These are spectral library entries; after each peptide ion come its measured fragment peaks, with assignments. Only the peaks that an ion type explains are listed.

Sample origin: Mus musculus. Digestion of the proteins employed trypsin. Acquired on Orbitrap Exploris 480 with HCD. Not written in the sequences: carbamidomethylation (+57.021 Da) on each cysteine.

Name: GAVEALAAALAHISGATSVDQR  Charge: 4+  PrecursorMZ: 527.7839
| 110.0710 | 152 | [immonium H],
| 115.0863 | 73 | [int AA-CO],
| 129.0655 | 149 | [b2+],
| 143.0814 | 86 | [int AA],
| 155.0814 | 62 | [int AT-H2O],
| 157.1333 | 240 | [int AL-CO],
| 173.0923 | 104 | [int AT],
| 175.1187 | 161 | [y1+],
| 183.1124 | 92 | [int IS-H2O],
| 185.1284 | 193 | [int AL],
| 201.0868 | 185 | [int EA],
| 201.1225 | 144 | [int IS],
| 209.1032 | 101 | [int AH],
| 228.1336 | 170 | [b3+],
| 229.1169 | 216 | [int VE],
| 251.1506 | 61 | [int HI],
| 256.1659 | 94 | [int ALA],
| 286.1497 | 80 | [y2-NH3+],
| 300.1549 | 148 | [int AVE],
| 303.1772 | 1000 | [y2+],
| 322.1875 | 122 | [int LAH],
| 327.2025 | 61 | [int ALAA],
| 357.1754 | 85 | [b4+],
| 393.2242 | 80 | [int ALAH],
| 418.2044 | 499 | [y3+],
| 428.2117 | 95 | [b5+],
| 517.2722 | 278 | [y4+],
| 585.7953 | 102 | [y11++],
| 604.3034 | 353 | [y5+],
| 713.3764 | 59 | [y14++],
| 739.8903 | 63 | [y15-H2O++],
| 748.8901 | 95 | [y15++],
| 775.4050 | 74 | [y16-H2O++],
| 784.4144 | 101 | [y16++],
| 833.4091 | 84 | [y8+],
| 902.4346 | 132 | [y9-H2O+],
| 920.4412 | 319 | [y9+],
| 1015.5179 | 64 | [y10-H2O+],
| 1033.5255 | 153 | [y10+]
Match probability: 0.99

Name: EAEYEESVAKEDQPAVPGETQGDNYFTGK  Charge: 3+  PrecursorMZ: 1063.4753
| 129.1020 | 150 | [y1-H2O+],
| 136.0757 | 156 | [immonium Y],
| 141.1022 | 84 | [int PA-CO],
| 147.1126 | 102 | [y1+],
| 155.0816 | 148 | [int PG],
| 169.0971 | 290 | [int PA],
| 201.0867 | 107 | [b2+],
| 204.1341 | 104 | [y2+],
| 268.1665 | 96 | [int PAV],
| 284.1245 | 158 | [int PGE],
| 287.1344 | 142 | [int TQG],
| 293.1114 | 108 | [int EY],
| 305.1814 | 175 | [y3+],
| 312.1198 | 86 | [b3-H2O+],
| 330.1287 | 158 | [b3+],
| 373.1358 | 86 | [int EDQ],
| 422.1520 | 98 | [int EYE],
| 452.2501 | 83 | [y4+],
| 622.2366 | 78 | [b5+],
| 698.3149 | 80 | [y13-H2O++],
| 698.8060 | 89 | [y13-NH3++],
| 707.3156 | 738 | [y13++],
| 729.3588 | 137 | [y6+],
| 901.4003 | 277 | [y8+],
| 919.3619 | 161 | [b8-H2O+],
| 990.4042 | 80 | [b9-H2O+],
| 1029.4604 | 106 | [y9+],
| 1130.5138 | 157 | [y10+],
| 1316.5577 | 117 | [y12+],
| 1380.5880 | 78 | [b12+],
| 1396.6003 | 91 | [y13-NH3+],
| 1413.6288 | 1000 | [y13+],
| 1508.6483 | 126 | [b13+],
| 1512.6791 | 144 | [y14+]
Match probability: 0.99

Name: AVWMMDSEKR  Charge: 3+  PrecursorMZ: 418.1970
| 143.1178 | 1000 | [a2+],
| 159.0915 | 627 | [immonium W],
| 171.1125 | 177 | [b2+],
| 175.1193 | 522 | [y1+],
| 303.2145 | 158 | [y2+],
| 519.2934 | 221 | [y4+],
| 634.3113 | 310 | [y5+],
| 765.3554 | 581 | [y6+],
| 896.3964 | 282 | [y7+]
Match probability: 0.99

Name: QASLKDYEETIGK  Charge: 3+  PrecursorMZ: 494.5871
| 129.1021 | 1000 | [y1-H2O+],
| 130.0854 | 260 | [y1-NH3+],
| 136.0755 | 725 | [immonium Y],
| 147.1126 | 355 | [y1+],
| 186.1227 | 102 | [y2-H2O+],
| 204.1339 | 417 | [y2+],
| 317.2183 | 118 | [y3+],
| 418.2665 | 96 | [y4+],
| 547.3098 | 130 | [y5+],
| 626.3117 | 167 | [b6-NH3+],
| 676.3474 | 113 | [y6+],
| 954.4510 | 86 | [y8+]
Match probability: 0.99